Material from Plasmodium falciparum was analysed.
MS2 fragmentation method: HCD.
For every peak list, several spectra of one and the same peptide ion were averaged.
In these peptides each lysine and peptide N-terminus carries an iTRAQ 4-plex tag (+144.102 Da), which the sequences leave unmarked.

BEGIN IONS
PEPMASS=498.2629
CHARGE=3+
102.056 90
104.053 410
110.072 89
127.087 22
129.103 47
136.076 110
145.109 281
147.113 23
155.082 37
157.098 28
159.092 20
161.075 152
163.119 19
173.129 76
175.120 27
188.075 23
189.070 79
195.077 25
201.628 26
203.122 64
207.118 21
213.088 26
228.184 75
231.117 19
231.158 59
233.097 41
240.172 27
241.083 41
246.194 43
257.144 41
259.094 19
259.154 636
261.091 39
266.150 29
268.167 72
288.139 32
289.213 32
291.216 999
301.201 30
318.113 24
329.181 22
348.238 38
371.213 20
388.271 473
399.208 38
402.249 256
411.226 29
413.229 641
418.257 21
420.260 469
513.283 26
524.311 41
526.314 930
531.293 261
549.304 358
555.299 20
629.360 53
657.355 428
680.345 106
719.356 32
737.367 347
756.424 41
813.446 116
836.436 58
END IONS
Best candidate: NPGIMVGMEEK
Certainty: 0.99
Also possible: none found
Calculated mass: 1491.7669 Da; Intensity explained: 84%; Source protein: Actin-1 (ACT1, Q8I4X0); Protein positions: 41-51; Organism: Plasmodium falciparum
Marked peaks: 291.216: y(1), 526.314: b(4), 413.229: b(3), 259.154: b(1), 420.260: y(2), 657.355: b(5), 104.053: immonium M, 549.304: y(3), 737.367: y(5), 145.109: cleaved tag, 531.293: y(3)-H2O, 402.249: y(2)-H2O, 161.075: internal GM-CO, 813.446: b(7), 680.345: y(4), 102.056: immonium E, 189.070: internal GM, 268.167: internal PGI, 203.122: internal MV-CO, 231.158: a(1), 836.436: y(6), 629.360: a(5), 129.103: internal VG-CO, 233.097: internal ME-CO, 241.083: internal EE-H2O, 756.424: b(6), 261.091: internal ME, 399.208: internal PGIM, 155.082: internal PG, 719.356: y(5)-H2O, 288.139: internal MVG, 266.150: y(3)-H2O²⁺, 157.098: internal VG, 201.628: y(2)-H2O²⁺, 318.113: internal GME, 127.087: internal PG-CO, 555.299: internal PGIMVG, 259.094: internal EE, 231.117: internal MV